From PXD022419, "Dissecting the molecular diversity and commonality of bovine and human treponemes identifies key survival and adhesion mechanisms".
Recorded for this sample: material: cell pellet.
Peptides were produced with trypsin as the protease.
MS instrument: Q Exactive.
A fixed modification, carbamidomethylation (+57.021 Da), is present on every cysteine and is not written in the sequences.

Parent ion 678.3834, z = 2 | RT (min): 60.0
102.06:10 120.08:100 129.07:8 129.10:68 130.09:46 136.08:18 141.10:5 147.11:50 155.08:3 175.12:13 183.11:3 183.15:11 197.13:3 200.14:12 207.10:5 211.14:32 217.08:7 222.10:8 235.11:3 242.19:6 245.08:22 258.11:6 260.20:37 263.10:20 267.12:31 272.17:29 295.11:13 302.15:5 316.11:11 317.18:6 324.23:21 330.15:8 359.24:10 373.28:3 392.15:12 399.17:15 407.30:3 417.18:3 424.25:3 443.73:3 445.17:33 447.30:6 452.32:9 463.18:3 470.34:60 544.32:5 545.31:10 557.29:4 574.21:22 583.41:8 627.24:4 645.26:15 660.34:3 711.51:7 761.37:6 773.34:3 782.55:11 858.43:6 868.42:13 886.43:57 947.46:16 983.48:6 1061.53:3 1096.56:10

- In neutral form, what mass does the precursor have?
  1354.752 Da, the result of (m/z minus 1.00728) times 2.

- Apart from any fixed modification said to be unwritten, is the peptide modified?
  Yes. Modification entry: cyclisation to pyroglutamate on the N-terminus.

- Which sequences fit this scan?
  [Gln->pyro-Glu]-QAFDEAKIPLIK [99%]

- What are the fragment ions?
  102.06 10 imm(E)
120.08 100 imm(F)
129.07 8 n/a
129.10 68 y1-H2O+
130.09 46 y1-NH3+
136.08 18 n/a
141.10 5 n/a
147.11 50 y1+
155.08 3 a2+
175.12 13 n/a
183.11 3 n/a
183.15 11 int IP-CO
197.13 3 n/a
200.14 12 int AK
207.10 5 n/a
211.14 32 int IP
217.08 7 int DE-CO
222.10 8 n/a
235.11 3 int FD-CO
242.19 6 y2-H2O+
245.08 22 int DE
258.11 6 n/a
260.20 37 y2+
263.10 20 int FD
267.12 31 n/a
272.17 29 n/a
295.11 13 n/a
302.15 5 a3+
316.11 11 int DEA
317.18 6 n/a
324.23 21 int IPL
330.15 8 b3+
359.24 10 n/a
373.28 3 y3+
392.15 12 int FDE
399.17 15 n/a
407.30 3 n/a
417.18 3 a4+
424.25 3 n/a
443.73 3 n/a
445.17 33 b4+
447.30 6 y8-H2O++
452.32 9 y4-H2O+
463.18 3 int AFDE
470.34 60 y4+
544.32 5 n/a
545.31 10 n/a
557.29 4 n/a
574.21 22 b5+
583.41 8 y5+
627.24 4 b6-H2O+
645.26 15 b6+
660.34 3 n/a
711.51 7 y6+
761.37 6 n/a
773.34 3 b7+
782.55 11 y7+
858.43 6 a8+
868.42 13 b8-H2O+
886.43 57 b8+
947.46 16 n/a
983.48 6 b9+
1061.53 3 n/a
1096.56 10 b10+
Further peaks fit a co-eluting peptide: MYIWTDADLAR, 2+, precursor 677.83. Ions: y1+ 175.12, b2+ 295.11, y3+ 359.24, y5+ 545.31, y7+ 761.37, y8+ 947.46